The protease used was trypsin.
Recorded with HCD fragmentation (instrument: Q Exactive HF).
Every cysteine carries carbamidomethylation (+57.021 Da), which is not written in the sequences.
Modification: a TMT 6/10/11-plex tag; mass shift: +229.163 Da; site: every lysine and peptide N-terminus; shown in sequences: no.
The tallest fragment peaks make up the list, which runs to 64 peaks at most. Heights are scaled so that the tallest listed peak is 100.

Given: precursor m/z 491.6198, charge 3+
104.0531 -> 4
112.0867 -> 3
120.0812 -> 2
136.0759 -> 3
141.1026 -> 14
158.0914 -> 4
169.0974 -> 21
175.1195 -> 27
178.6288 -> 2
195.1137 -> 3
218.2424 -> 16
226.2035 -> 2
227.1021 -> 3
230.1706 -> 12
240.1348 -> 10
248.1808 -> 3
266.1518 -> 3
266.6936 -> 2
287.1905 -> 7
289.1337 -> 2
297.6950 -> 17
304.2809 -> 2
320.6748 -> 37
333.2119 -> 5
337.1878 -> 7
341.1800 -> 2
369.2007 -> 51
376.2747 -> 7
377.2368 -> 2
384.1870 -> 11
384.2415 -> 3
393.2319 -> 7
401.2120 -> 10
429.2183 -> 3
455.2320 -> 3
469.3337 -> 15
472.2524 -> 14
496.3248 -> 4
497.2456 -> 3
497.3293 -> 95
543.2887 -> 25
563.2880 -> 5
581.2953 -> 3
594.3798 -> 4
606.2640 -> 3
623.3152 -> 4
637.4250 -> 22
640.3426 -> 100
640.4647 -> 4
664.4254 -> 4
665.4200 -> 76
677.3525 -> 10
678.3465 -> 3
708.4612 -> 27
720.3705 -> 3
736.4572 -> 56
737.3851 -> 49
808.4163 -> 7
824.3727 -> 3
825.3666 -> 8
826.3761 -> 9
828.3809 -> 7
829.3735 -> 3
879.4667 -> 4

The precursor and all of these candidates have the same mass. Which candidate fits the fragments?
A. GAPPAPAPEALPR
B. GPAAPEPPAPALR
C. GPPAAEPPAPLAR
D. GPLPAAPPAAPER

GPLPAAPPAAPER, candidate D. Matched b and y ions per candidate: 2 for A, 3 for B, 3 for C and 15 for D.

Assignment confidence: 99%
Peak identities: 175.1195 is y1; 401.2120 is y3; 472.2524 is y4; 543.2887 is y5; 640.3426 is y6; 320.6748 is y6++; 737.3851 is y7; 369.2007 is y7++; 879.4667 is y9; 287.1905 is b1; 384.2415 is b2; 497.3293 is b3; 594.3798 is b4; 665.4200 is b5; 736.4572 is b6; 158.0914 is y1-NH3; 384.1870 is y3-NH3; 455.2320 is y4-NH3; 623.3152 is y6-NH3; 720.3705 is y7-NH3; 469.3337 is a3; 637.4250 is a5; 708.4612 is a6; 141.1026 is internal PA-CO; 169.0974 is internal PA; 195.1137 is internal PP; 227.1021 is internal PE; 240.1348 is internal PAA; 266.1518 is internal APP; 337.1878 is internal PAAP; 112.0867 is Imm-R-NH3; 230.1706 is tag ion